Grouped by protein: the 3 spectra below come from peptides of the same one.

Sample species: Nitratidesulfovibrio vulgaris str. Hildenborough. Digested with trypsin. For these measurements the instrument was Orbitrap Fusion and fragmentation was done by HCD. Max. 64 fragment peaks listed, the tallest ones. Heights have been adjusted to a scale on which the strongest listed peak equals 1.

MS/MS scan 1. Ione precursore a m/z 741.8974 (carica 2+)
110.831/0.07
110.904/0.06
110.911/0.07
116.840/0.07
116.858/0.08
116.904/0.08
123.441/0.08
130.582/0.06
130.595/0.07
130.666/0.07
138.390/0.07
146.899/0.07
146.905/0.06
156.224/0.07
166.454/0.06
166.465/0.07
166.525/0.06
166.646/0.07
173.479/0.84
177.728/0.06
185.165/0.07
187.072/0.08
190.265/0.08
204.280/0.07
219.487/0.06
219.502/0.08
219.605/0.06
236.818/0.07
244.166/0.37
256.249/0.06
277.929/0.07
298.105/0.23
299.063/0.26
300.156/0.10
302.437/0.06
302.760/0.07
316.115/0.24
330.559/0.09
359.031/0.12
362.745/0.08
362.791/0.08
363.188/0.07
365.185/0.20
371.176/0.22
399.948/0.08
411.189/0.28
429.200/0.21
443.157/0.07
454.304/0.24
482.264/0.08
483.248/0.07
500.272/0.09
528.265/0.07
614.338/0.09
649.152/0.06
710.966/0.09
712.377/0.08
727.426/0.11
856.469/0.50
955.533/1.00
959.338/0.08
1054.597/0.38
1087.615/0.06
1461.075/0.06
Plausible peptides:
1. EGELVVELC(+57.02)PIPK (0.99)
Peaks accounted for:
110.831/0.07 ?
110.904/0.06 ?
110.911/0.07 ?
116.840/0.07 ?
116.858/0.08 ?
116.904/0.08 ?
123.441/0.08 ?
130.582/0.06 ?
130.595/0.07 ?
130.666/0.07 ?
138.390/0.07 ?
146.899/0.07 ?
146.905/0.06 ?
156.224/0.07 ?
166.454/0.06 ?
166.465/0.07 ?
166.525/0.06 ?
166.646/0.07 ?
173.479/0.84 ?
177.728/0.06 ?
185.165/0.07 ?
187.072/0.08 b2
190.265/0.08 ?
204.280/0.07 ?
219.487/0.06 ?
219.502/0.08 ?
219.605/0.06 ?
236.818/0.07 ?
244.166/0.37 y2
256.249/0.06 ?
277.929/0.07 ?
298.105/0.23 b3-H2O
299.063/0.26 ?
300.156/0.10 GEL internal
302.437/0.06 ?
302.760/0.07 ?
316.115/0.24 b3
330.559/0.09 ?
359.031/0.12 ?
362.745/0.08 ?
362.791/0.08 ?
363.188/0.07 ?
365.185/0.20 ?
371.176/0.22 LC(+57.02)P internal
399.948/0.08 ?
411.189/0.28 b4-H2O
429.200/0.21 b4
443.157/0.07 ?
454.304/0.24 y4
482.264/0.08 ?
483.248/0.07 ?
500.272/0.09 a5
528.265/0.07 b5
614.338/0.09 y5
649.152/0.06 ?
710.966/0.09 ?
712.377/0.08 ?
727.426/0.11 y6
856.469/0.50 y7
955.533/1.00 y8
959.338/0.08 ?
1054.597/0.38 y9
1087.615/0.06 ?
1461.075/0.06 ?

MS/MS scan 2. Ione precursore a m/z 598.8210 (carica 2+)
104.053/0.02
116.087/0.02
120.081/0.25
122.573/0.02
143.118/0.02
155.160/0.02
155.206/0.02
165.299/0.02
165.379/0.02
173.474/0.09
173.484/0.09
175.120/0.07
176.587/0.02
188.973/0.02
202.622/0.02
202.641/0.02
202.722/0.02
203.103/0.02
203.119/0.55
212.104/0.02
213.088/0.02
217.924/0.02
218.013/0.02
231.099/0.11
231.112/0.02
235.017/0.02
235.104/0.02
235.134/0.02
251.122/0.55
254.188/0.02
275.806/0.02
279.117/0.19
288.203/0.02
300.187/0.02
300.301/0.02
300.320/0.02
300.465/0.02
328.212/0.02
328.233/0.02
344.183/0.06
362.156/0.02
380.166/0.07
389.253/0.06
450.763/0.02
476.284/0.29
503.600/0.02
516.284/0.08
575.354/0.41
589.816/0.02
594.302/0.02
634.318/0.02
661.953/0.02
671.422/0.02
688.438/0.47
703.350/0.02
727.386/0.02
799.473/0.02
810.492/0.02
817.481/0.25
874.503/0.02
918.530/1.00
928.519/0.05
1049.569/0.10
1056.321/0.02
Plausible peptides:
1. FMTELVSTLR (0.99)
Peaks accounted for:
104.053/0.02 imm. M
116.087/0.02 ?
120.081/0.25 imm. F
122.573/0.02 ?
143.118/0.02 ?
155.160/0.02 ?
155.206/0.02 ?
165.299/0.02 ?
165.379/0.02 ?
173.474/0.09 ?
173.484/0.09 ?
175.120/0.07 y1
176.587/0.02 ?
188.973/0.02 ?
202.622/0.02 ?
202.641/0.02 ?
202.722/0.02 ?
203.103/0.02 TE-CO internal
203.119/0.55 ?
212.104/0.02 ?
213.088/0.02 TE-H2O internal
217.924/0.02 ?
218.013/0.02 ?
231.099/0.11 TE internal
231.112/0.02 ?
235.017/0.02 ?
235.104/0.02 ?
235.134/0.02 ?
251.122/0.55 a2
254.188/0.02 ?
275.806/0.02 ?
279.117/0.19 b2
288.203/0.02 y2
300.187/0.02 ?
300.301/0.02 ?
300.320/0.02 ?
300.465/0.02 ?
328.212/0.02 ?
328.233/0.02 ?
344.183/0.06 TEL internal
362.156/0.02 b3-H2O
380.166/0.07 b3
389.253/0.06 y3
450.763/0.02 y8-H2O(2+)
476.284/0.29 y4
503.600/0.02 ?
516.284/0.08 y9-H2O(2+)
575.354/0.41 y5
589.816/0.02 p-H2O(2+)
594.302/0.02 ?
634.318/0.02 ?
661.953/0.02 ?
671.422/0.02 ?
688.438/0.47 y6
703.350/0.02 b6-H2O
727.386/0.02 ?
799.473/0.02 y7-H2O
810.492/0.02 ?
817.481/0.25 y7
874.503/0.02 ?
918.530/1.00 y8
928.519/0.05 ?
1049.569/0.10 y9
1056.321/0.02 ?

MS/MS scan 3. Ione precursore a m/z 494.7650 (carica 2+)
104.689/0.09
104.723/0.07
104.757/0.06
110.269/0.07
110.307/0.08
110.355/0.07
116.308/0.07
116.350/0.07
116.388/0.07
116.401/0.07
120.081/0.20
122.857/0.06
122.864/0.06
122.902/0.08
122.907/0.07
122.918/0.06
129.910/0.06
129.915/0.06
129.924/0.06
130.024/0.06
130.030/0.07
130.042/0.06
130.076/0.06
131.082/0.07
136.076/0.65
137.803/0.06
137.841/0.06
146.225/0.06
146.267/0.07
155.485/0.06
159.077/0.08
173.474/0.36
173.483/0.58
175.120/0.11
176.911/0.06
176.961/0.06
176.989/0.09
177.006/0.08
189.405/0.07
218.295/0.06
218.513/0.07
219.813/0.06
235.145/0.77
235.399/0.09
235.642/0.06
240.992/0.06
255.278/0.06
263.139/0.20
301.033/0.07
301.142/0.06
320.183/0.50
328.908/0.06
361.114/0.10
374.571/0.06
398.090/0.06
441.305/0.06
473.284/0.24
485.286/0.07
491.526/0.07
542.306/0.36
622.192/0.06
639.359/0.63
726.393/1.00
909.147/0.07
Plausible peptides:
1. YVSPGGPGVR (0.99)
Peaks accounted for:
104.689/0.09 ?
104.723/0.07 ?
104.757/0.06 ?
110.269/0.07 ?
110.307/0.08 ?
110.355/0.07 ?
116.308/0.07 ?
116.350/0.07 ?
116.388/0.07 ?
116.401/0.07 ?
120.081/0.20 ?
122.857/0.06 ?
122.864/0.06 ?
122.902/0.08 ?
122.907/0.07 ?
122.918/0.06 ?
129.910/0.06 ?
129.915/0.06 ?
129.924/0.06 ?
130.024/0.06 ?
130.030/0.07 ?
130.042/0.06 ?
130.076/0.06 ?
131.082/0.07 ?
136.076/0.65 imm. Y
137.803/0.06 ?
137.841/0.06 ?
146.225/0.06 ?
146.267/0.07 ?
155.485/0.06 ?
159.077/0.08 ?
173.474/0.36 ?
173.483/0.58 ?
175.120/0.11 y1
176.911/0.06 ?
176.961/0.06 ?
176.989/0.09 ?
177.006/0.08 ?
189.405/0.07 ?
218.295/0.06 ?
218.513/0.07 ?
219.813/0.06 ?
235.145/0.77 a2
235.399/0.09 ?
235.642/0.06 ?
240.992/0.06 ?
255.278/0.06 ?
263.139/0.20 b2
301.033/0.07 ?
301.142/0.06 ?
320.183/0.50 y7(2+)
328.908/0.06 ?
361.114/0.10 ?
374.571/0.06 ?
398.090/0.06 ?
441.305/0.06 ?
473.284/0.24 ?
485.286/0.07 y5
491.526/0.07 ?
542.306/0.36 y6
622.192/0.06 ?
639.359/0.63 y7
726.393/1.00 y8
909.147/0.07 ?

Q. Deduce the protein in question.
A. Pyruvate carboxylase (DVU_1834, Q72B06).

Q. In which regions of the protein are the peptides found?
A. YVSPGGPGVR (362-371), FMTELVSTLR (725-734), EGELVVELCPIPK (1185-1197).

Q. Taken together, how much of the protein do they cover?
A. 33 of 1225 residues, which is 3%.